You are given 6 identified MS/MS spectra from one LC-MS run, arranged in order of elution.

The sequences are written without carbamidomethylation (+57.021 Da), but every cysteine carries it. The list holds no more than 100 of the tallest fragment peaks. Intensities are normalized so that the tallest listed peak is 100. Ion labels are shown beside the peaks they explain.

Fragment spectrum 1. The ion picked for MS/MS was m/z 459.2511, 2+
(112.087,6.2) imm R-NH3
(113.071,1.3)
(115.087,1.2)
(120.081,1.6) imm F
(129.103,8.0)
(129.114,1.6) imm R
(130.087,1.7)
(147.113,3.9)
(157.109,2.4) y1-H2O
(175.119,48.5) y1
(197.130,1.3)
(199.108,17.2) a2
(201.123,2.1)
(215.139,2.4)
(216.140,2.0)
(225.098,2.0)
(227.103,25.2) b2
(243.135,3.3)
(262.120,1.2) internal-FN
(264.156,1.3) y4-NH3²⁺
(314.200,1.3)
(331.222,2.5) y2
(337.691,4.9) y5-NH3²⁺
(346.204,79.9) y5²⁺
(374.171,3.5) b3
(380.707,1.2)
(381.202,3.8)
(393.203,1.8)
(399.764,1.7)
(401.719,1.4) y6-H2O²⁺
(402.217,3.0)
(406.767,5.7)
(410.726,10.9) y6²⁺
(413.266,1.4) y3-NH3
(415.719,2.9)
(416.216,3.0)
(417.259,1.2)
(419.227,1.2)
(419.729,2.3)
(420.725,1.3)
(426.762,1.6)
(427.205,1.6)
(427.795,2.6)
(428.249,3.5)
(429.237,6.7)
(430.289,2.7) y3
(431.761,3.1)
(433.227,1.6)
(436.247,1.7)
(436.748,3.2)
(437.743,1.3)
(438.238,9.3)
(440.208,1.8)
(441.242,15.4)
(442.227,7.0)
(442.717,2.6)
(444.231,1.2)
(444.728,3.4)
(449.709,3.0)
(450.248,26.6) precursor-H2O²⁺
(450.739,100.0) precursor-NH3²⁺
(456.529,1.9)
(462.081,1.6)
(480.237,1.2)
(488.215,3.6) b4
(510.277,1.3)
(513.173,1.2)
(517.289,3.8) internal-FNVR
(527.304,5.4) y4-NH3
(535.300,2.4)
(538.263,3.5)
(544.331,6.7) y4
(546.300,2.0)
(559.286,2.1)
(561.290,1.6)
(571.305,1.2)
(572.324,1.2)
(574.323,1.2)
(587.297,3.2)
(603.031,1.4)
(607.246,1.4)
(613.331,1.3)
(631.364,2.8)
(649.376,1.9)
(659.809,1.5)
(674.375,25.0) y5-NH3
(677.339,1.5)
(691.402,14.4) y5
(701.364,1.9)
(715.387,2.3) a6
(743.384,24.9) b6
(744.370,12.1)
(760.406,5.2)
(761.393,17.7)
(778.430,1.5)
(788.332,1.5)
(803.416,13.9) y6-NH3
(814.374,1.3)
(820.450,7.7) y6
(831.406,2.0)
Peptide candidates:
1. PEFNVRR 0.99
Elemental formula: C40H64N14O11
Intensity explained: 68%
Residues the ladder does not order: none

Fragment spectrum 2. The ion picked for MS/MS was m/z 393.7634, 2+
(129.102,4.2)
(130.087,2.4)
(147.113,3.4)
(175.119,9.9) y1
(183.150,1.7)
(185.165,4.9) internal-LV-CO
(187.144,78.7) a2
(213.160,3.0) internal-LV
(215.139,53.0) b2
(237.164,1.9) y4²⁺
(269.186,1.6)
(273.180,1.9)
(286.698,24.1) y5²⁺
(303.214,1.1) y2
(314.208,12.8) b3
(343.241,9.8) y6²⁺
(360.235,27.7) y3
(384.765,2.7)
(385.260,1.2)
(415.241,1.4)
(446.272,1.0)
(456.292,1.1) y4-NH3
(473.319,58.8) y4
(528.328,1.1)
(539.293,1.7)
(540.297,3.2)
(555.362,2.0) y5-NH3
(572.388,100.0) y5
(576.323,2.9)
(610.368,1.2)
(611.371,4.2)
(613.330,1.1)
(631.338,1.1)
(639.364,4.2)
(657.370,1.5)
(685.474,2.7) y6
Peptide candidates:
1. TLVLGKR 0.99
Elemental formula: C35H67N11O9
Intensity explained: 90%
Residues the ladder does not order: none

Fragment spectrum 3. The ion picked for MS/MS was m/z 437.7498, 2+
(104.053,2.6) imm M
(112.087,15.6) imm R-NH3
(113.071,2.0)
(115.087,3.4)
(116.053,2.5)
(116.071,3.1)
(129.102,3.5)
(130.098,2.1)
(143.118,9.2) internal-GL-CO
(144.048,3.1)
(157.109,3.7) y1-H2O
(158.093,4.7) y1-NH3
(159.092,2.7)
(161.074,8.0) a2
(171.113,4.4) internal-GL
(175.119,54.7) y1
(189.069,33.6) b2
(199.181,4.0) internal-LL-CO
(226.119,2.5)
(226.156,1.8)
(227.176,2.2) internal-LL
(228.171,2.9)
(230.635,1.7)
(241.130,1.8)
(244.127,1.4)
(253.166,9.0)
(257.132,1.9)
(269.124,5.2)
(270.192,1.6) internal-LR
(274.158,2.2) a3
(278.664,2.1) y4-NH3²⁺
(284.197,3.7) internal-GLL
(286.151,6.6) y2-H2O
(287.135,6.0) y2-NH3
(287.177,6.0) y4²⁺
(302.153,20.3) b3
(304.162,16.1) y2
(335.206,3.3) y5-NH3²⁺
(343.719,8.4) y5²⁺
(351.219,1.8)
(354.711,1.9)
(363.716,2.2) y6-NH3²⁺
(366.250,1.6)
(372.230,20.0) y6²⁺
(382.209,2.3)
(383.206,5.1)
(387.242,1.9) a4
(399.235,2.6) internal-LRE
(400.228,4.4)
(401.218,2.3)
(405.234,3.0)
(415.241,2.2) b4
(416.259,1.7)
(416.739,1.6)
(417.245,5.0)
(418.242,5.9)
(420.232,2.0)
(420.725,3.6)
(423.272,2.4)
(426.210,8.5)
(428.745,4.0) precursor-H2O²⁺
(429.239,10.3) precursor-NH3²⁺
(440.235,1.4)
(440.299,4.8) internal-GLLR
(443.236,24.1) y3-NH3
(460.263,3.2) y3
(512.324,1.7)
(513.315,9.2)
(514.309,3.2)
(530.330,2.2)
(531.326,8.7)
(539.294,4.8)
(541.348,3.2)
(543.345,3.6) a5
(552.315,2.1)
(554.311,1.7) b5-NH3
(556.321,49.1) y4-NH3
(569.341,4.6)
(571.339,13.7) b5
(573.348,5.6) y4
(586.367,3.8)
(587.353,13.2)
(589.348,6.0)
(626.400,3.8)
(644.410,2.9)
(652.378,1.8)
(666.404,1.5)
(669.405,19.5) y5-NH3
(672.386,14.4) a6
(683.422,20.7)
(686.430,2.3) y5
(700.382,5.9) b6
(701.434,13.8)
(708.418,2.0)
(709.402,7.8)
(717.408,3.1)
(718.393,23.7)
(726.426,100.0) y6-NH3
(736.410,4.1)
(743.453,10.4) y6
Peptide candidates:
1. MGLLRER 0.99
Elemental formula: C36H67N13O10S
Intensity explained: 67%
Residues the ladder does not order: none

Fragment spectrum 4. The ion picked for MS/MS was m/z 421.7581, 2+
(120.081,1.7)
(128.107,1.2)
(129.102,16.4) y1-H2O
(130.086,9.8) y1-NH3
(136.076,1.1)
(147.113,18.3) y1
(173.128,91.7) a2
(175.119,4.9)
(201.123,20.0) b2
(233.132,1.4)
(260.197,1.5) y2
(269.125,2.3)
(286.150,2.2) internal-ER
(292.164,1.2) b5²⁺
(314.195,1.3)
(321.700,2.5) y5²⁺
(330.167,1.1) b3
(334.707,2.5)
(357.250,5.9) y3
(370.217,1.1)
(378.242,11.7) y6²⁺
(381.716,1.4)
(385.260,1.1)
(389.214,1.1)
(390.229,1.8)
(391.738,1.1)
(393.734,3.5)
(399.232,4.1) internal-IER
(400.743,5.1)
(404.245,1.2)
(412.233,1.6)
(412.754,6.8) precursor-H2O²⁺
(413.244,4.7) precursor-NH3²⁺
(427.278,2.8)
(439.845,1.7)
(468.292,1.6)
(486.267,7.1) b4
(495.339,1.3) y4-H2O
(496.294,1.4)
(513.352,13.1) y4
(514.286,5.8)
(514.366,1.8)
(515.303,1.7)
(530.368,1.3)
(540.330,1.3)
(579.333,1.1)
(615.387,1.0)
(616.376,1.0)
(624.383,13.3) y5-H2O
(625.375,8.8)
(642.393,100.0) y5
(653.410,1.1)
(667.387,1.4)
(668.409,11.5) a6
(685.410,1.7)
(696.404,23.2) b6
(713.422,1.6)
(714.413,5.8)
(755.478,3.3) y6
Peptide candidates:
1. SIERPLK 0.99
Elemental formula: C37H67N11O11
Intensity explained: 83%
Residues the ladder does not order: none

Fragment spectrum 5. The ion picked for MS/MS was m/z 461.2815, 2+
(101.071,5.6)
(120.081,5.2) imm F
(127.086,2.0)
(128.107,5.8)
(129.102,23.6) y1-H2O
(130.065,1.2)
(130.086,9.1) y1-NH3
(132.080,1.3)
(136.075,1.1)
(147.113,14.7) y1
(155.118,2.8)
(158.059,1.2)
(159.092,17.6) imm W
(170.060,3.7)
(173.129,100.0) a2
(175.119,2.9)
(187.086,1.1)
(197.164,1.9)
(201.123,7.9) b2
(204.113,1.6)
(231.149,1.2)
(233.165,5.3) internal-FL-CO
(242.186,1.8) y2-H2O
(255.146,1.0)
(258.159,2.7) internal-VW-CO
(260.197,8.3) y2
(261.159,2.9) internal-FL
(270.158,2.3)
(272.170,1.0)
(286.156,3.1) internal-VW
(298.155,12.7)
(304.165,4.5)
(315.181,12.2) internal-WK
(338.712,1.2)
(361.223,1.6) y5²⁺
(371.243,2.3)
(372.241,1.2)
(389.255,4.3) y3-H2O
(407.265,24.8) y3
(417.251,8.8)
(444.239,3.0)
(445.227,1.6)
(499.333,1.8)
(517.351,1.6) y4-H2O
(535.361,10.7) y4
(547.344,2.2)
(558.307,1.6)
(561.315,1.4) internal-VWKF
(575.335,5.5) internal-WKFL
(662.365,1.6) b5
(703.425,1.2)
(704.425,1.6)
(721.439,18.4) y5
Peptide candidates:
1. TVWKFLK 0.99
Elemental formula: C47H72N10O9
Intensity explained: 78%
Residues the ladder does not order: T1-V2

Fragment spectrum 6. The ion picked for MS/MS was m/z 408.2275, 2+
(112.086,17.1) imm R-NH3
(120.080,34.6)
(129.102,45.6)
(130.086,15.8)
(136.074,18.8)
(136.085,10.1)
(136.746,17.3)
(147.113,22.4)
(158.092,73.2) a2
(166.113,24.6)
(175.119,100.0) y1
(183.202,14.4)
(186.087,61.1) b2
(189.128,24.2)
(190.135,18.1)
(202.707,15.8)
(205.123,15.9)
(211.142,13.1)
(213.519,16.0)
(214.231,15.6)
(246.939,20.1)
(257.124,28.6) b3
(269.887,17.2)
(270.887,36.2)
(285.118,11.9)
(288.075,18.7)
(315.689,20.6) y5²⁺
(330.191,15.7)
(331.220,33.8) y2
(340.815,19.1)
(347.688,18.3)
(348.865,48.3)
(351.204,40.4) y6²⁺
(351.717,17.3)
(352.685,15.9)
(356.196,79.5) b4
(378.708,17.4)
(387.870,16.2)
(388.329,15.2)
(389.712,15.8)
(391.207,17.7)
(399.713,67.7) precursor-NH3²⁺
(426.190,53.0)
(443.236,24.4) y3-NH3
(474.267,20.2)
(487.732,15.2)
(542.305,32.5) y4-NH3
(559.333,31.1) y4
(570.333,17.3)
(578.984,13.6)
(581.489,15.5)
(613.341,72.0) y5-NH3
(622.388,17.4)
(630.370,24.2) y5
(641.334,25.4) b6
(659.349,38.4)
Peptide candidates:
1. NAAVERR 0.98
Elemental formula: C32H58N14O11
Intensity explained: 47%
Residues the ladder does not order: none

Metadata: Precursors were fragmented using HCD. These are synthetic peptides, not a digest.